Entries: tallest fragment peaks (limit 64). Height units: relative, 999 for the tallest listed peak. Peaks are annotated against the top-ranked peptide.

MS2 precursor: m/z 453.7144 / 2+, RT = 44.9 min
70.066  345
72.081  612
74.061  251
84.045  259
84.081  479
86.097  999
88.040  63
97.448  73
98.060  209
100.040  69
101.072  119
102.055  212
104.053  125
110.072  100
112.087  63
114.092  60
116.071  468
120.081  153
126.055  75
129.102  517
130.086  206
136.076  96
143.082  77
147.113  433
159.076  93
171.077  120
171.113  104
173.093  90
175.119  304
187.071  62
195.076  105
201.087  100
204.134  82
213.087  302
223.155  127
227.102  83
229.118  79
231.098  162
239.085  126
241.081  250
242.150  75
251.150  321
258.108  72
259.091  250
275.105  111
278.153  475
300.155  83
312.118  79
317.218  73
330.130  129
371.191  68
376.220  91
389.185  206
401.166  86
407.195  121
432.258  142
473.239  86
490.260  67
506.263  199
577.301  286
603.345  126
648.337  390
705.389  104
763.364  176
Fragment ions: 72.081 = immonium V, 74.061 = immonium T, 84.045 = immonium E-H2O, 84.081 = immonium K-NH3, 88.040 = immonium D, 102.055 = immonium E, 104.053 = immonium M, 116.071 = a1, 129.102 = y1-H2O, 130.086 = y1-NH3, 147.113 = y1, 231.098 = a2, 241.081 = b2-H2O, 242.150 = internal AAV, 258.108 = internal DAA, 259.091 = b2, 278.153 = y2, 300.155 = internal AVE, 312.118 = b3-H2O, 330.130 = b3, 371.191 = internal AAVE, 389.185 = y3-H2O, 401.166 = b4, 407.195 = y3, 506.263 = y4, 577.301 = y5, 648.337 = y6, 763.364 = y7
Ranked matches:
1. [+42.0106]-TDAAVEMK (90%)
Formula: C37H63N9O15S | Monoisotopic mass: 905.4164 Da | Matched intensity: 56% | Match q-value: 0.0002 | Protein match: Drebrin (Dbn1, Q9QXS6) | Position in protein: 166-173 | Species: Mus musculus | Precursor neutral mass: 905.414 Da | Order not shown by the fragments: none

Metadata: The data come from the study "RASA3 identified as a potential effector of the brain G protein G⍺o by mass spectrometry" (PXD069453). The sample is from Mus musculus. Experimental condition: material: whole brain lysate immunoprecipitate; treatment: anti-Gαo IP, GTPγS; dose: 100 µM nucleotide; extract: gel plug in-gel tryptic digest. Proteolytic enzyme: trypsin. The instrument in this experiment was Q Exactive Plus; ions were fragmented by HCD.